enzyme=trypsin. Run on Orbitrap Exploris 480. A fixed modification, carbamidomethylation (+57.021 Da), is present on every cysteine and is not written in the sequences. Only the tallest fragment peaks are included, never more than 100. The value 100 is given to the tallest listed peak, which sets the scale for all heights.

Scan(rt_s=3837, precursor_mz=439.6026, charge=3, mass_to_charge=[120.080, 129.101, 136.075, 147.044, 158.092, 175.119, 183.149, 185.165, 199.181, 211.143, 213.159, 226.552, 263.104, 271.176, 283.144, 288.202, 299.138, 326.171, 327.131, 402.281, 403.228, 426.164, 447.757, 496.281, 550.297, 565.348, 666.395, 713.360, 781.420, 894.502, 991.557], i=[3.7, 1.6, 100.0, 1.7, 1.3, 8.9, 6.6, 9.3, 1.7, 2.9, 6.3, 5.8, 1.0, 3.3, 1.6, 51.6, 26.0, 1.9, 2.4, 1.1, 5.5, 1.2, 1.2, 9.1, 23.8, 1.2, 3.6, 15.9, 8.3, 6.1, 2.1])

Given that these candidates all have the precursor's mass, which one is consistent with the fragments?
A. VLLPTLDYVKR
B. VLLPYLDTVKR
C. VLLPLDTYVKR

C
Matched fragment ions of the b and y series: 8 for A, 7 for B and 10 for C.

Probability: 0.99
Peak identities: 136.075 = immonium Y | 158.092 = y1-NH3+ | 175.119 = y1+ | 183.149 = internal-LP-CO | 185.165 = a2+ | 211.143 = internal-LP | 213.159 = b2+ | 326.171 = internal-PLD | 402.281 = y3+ | 447.757 = y7++ | 496.281 = y8++ | 565.348 = y4+ | 666.395 = y5+ | 781.420 = y6+ | 894.502 = y7+ | 991.557 = y8+